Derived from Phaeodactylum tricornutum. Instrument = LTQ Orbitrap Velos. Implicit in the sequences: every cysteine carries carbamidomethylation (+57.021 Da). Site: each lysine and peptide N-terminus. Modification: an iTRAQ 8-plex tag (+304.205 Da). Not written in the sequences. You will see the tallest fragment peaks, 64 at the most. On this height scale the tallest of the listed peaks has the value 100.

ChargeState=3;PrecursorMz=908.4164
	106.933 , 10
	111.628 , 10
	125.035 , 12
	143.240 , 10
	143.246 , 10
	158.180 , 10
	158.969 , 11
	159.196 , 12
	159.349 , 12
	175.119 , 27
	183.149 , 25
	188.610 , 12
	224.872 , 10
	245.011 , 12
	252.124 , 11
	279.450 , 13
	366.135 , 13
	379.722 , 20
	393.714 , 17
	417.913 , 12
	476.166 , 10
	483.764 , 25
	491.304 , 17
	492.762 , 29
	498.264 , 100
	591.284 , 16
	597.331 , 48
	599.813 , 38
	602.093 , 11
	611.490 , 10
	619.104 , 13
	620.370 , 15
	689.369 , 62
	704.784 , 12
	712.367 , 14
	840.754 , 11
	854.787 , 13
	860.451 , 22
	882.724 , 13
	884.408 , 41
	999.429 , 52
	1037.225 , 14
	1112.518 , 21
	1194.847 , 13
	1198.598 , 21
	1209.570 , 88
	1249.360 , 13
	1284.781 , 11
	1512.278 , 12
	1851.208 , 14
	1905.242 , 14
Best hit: SVES[+79.9663]PPTVDAM[+15.9949]PLDGDDVPPER 0.98
PTMs: phosphorylation on S4 and oxidation on M11
Molecular formula: C105[13C]7H180N28[15N]O45PS
Calculated monoisotopic mass: 2722.2352 Da
Matched intensity: 46%
Measured neutral mass: 2722.227 Da
Fragment annotation:
	106.933 , 10 none
	111.628 , 10 none
	125.035 , 12 none
	143.240 , 10 none
	143.246 , 10 none
	158.180 , 10 none
	158.969 , 11 none
	159.196 , 12 none
	159.349 , 12 none
	175.119 , 27 y1
	183.149 , 25 none
	188.610 , 12 none
	224.872 , 10 none
	245.011 , 12 none
	252.124 , 11 none
	279.450 , 13 none
	366.135 , 13 none
	379.722 , 20 none
	393.714 , 17 none
	417.913 , 12 none
	476.166 , 10 none
	483.764 , 25 none
	491.304 , 17 b2
	492.762 , 29 none
	498.264 , 100 y4
	591.284 , 16 none
	597.331 , 48 y5
	599.813 , 38 none
	602.093 , 11 none
	611.490 , 10 none
	619.104 , 13 none
	620.370 , 15 none
	689.369 , 62 b4-H3PO4
	704.784 , 12 none
	712.367 , 14 y6
	840.754 , 11 none
	854.787 , 13 none
	860.451 , 22 none
	882.724 , 13 none
	884.408 , 41 b5
	999.429 , 52 y9
	1037.225 , 14 none
	1112.518 , 21 y10
	1194.847 , 13 none
	1198.598 , 21 b9-H3PO4
	1209.570 , 88 y11
	1249.360 , 13 none
	1284.781 , 11 none
	1512.278 , 12 none
	1851.208 , 14 none
	1905.242 , 14 none